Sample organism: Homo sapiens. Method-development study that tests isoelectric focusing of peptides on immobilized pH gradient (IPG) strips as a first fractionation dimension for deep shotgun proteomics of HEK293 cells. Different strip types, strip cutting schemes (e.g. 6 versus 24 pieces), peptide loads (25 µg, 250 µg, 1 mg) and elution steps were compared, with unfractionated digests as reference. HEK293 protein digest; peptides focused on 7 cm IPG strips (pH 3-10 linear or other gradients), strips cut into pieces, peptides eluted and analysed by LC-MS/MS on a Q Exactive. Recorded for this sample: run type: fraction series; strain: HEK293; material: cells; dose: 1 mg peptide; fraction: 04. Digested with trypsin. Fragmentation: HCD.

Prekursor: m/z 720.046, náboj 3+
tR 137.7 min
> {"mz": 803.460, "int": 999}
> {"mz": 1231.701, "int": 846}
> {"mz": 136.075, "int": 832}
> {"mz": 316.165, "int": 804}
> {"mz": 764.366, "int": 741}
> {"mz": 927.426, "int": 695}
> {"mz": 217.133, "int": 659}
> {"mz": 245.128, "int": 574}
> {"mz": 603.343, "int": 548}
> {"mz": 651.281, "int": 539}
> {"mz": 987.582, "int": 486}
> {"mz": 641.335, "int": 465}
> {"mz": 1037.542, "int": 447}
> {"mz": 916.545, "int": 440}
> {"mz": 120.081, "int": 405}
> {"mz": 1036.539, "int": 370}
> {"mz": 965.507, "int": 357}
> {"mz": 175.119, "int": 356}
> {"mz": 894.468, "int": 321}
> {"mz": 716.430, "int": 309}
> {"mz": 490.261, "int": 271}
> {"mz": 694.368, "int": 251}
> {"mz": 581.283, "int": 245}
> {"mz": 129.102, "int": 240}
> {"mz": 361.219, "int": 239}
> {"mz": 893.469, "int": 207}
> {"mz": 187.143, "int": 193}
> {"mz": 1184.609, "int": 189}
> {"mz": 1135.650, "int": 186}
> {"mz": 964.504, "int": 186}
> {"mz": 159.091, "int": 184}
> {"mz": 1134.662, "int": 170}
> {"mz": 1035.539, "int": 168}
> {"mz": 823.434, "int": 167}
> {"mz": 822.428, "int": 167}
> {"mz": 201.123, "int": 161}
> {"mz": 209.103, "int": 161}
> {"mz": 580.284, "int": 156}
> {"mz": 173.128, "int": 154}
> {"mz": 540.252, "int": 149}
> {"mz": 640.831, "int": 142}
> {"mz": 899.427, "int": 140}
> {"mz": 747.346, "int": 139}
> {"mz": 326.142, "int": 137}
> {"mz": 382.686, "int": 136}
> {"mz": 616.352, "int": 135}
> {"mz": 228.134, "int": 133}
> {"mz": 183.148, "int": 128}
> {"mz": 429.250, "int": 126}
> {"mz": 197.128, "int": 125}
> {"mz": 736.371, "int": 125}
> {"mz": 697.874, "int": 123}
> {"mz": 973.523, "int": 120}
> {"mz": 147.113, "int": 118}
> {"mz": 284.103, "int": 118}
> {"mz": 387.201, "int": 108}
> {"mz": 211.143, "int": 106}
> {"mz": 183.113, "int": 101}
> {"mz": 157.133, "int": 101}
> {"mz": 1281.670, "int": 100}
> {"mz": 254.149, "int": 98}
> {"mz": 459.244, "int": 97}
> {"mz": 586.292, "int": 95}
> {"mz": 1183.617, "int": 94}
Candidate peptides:
  AHQ[Deamidated]ANQLYPFAISLIESVR | uncertain
  AHQAN[Deamidated]QLYPFAISLIESVR | uncertain
  AHQANQ[Deamidated]LYPFAISLIESVR | outside chance
Source protein: Cytoplasmic dynein 1 heavy chain 1 (DYNC1H1, Q14204)
Ions assigned, assuming the first: 803.460 [y7]; 1231.701 [y11]; 136.075 [Y immonium]; 316.165 [internal-PFA]; 764.366 [b7]; 927.426 [b8]; 217.133 [internal-PF-CO]; 245.128 [internal-PF]; 603.343 [y5]; 651.281 [b6]; 987.582 [y9]; 916.545 [y8]; 120.081 [F immonium]; 175.119 [y1]; 716.430 [y6]; 490.261 [y4]; 361.219 [y3]; 1134.662 [y10]; 1035.539 [y18-NH3^2+]; 201.123 [internal-IS]; 209.103 [b2]; 173.128 [internal-IS-CO]; 747.346 [b7-NH3]; 326.142 [b6^2+]; 382.686 [b7^2+]; 616.352 [y11^2+]; 429.250 [internal-PFAI]; 736.371 [a7]; 183.113 [internal-IS-H2O]